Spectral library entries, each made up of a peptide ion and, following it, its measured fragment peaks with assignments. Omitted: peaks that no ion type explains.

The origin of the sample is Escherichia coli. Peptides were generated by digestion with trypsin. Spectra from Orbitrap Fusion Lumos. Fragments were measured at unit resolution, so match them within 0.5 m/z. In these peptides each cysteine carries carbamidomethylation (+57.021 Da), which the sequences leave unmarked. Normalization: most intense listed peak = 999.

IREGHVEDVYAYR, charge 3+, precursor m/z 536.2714
136.09 428 imm Y
175.15 719 y1
270.16 265 b2
297.16 545 b5++
347.20 207 b6++
409.26 282 y3
411.28 211 b7++
468.74 285 b8++
518.13 179 b9++
565.30 335 a5
572.24 498 y4
573.21 204 y4 M+1
593.26 999 b5
594.31 343 b5 M+1
671.28 387 y5
672.39 174 y5 M+1
786.32 550 y6
915.41 478 y7
916.32 318 y7 M+1
Chance of being right: 99%

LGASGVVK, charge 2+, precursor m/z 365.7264
129.10 999 y1-H2O
143.11 250 a2
147.15 593 y1
171.12 594 b2
242.14 154 b3
246.16 969 y2
489.24 172 y5
Chance of being right: 99%

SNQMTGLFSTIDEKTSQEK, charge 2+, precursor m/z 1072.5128
184.11 238 b2-H2O
185.07 276 b2-NH3
202.10 437 b2
276.17 395 y2
312.13 201 b3-H2O
313.11 452 b3-NH3
330.11 999 b3
461.19 211 b4
491.16 303 y4
592.24 582 y5
720.30 234 y6
849.30 328 y7
Chance of being right: 99%

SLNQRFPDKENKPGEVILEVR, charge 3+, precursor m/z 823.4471
158.03 183 y1-NH3 or b3++
173.11 999 a2
175.08 548 y1
201.15 240 b2
274.21 459 y2
599.23 271 b5
629.36 274 y5
806.34 198 b14++
914.45 215 y8
958.35 350 b8
1011.54 865 y9
1012.39 363 y9 M+1
Chance of being right: 99%

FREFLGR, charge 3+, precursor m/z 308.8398
120.06 999 imm F
158.06 167 y1-NH3
175.14 272 y1
215.08 181 y2-NH3
232.15 349 y2
287.15 421 b2-NH3
290.97 130 b4++
304.13 156 b2
338.12 86 b5-H2O++
345.18 120 y3
405.18 263 a3
433.18 74 b3
Chance of being right: 90%